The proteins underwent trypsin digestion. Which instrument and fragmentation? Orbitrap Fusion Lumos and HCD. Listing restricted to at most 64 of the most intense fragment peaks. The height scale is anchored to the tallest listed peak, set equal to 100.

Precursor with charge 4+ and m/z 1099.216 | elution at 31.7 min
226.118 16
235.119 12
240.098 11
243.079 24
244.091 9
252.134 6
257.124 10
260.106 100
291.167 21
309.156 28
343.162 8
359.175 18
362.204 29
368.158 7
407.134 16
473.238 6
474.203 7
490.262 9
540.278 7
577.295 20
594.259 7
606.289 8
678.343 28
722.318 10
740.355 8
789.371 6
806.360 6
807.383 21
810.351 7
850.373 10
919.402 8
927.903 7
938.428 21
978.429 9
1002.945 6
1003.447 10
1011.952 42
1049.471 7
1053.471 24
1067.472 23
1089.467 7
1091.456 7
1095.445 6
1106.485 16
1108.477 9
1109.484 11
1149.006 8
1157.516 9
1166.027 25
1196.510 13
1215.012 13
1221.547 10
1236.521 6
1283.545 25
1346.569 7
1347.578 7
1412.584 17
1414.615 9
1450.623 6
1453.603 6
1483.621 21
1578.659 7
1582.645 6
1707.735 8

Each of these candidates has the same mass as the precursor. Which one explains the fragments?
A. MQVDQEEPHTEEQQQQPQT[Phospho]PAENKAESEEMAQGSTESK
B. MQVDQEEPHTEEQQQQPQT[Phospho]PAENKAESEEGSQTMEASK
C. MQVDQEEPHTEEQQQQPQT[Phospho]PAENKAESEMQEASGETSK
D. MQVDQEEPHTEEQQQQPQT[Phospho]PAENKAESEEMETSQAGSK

Answer: D
The number of matched b and y ions is 17 for A, 16 for B, 15 for C and 21 for D.

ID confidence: 99%
Peaks accounted for:
m/z 226.118: internal QP
m/z 235.119: internal PH
m/z 243.079: b(2)-17
m/z 244.091: internal DQ
m/z 257.124: internal QQ
m/z 260.106: b(2)
m/z 291.167: y(3)
m/z 343.162: internal QVD
m/z 359.175: b(3)
m/z 362.204: y(4)
m/z 368.158: internal HTE
m/z 407.134: internal PQT[Phospho]
m/z 473.238: y(5)-17
m/z 474.203: b(4)
m/z 490.262: y(5)
m/z 540.278: internal PAENK
m/z 577.295: y(6)
m/z 678.343: y(7)
m/z 789.371: y(8)-18
m/z 806.360: y(15)^2
m/z 807.383: y(8)
m/z 810.351: y(22)^3
m/z 927.903: y(17)^2
m/z 938.428: y(9)
m/z 1002.945: y(19)-18^2
m/z 1003.447: y(19)-17^2
m/z 1011.952: y(19)^2
m/z 1053.471: y(20)-98^2
m/z 1067.472: y(10)
m/z 1166.027: y(22)-98^2
m/z 1196.510: y(11)
m/z 1215.012: y(22)^2
m/z 1221.547: b(21)-98^2
m/z 1283.545: y(12)
m/z 1412.584: y(13)
m/z 1453.603: b(12)
m/z 1483.621: y(14)
m/z 1707.735: y(16)-18